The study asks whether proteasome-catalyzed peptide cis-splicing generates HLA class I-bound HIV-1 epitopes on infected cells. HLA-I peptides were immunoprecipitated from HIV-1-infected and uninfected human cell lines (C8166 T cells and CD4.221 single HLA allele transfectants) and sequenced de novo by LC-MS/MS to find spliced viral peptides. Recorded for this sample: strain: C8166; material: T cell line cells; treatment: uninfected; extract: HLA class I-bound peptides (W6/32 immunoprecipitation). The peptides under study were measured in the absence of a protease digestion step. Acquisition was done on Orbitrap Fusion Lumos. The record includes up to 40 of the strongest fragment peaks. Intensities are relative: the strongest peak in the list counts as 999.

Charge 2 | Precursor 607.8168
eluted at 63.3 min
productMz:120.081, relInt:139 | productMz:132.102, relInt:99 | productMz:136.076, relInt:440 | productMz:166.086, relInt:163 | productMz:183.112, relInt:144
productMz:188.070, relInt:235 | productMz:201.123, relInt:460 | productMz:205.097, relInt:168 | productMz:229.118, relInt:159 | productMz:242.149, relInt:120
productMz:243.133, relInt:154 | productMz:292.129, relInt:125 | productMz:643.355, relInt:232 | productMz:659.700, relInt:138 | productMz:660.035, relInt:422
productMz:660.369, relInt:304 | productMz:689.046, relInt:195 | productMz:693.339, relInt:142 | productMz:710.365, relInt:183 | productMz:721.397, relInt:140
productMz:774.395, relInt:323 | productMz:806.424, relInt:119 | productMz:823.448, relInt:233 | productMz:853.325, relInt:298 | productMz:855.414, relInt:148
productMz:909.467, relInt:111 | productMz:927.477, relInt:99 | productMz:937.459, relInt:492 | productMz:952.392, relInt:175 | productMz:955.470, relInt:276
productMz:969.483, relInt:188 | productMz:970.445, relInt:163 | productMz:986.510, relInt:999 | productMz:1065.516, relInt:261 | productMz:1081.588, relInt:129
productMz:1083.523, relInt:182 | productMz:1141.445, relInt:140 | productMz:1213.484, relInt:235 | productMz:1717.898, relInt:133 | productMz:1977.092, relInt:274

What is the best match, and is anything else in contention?
EVYLRMYQL
Match confidence: 99%

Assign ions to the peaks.
  986.51 y7
  937.46 b7-H2O
  201.12 a2
  136.08 Imm-Y
  774.40 b6-H2O
  955.47 b7
  1065.52 b8-H2O
  823.45 y6
  643.36 b5-H2O
  969.48 y7-NH3
  710.37 y5
  1083.52 b8
  229.12 b2
  243.13 y2-NH3
  693.34 y5-NH3
  292.13 internal-YQ
  242.15 y2-H2O
  806.42 y6-NH3
  927.48 a7
  132.10 y1

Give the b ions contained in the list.
b2, b7 and b8.

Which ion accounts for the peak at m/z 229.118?
m/z 229.118: b2, the first 2 residues (EV), charge 1+.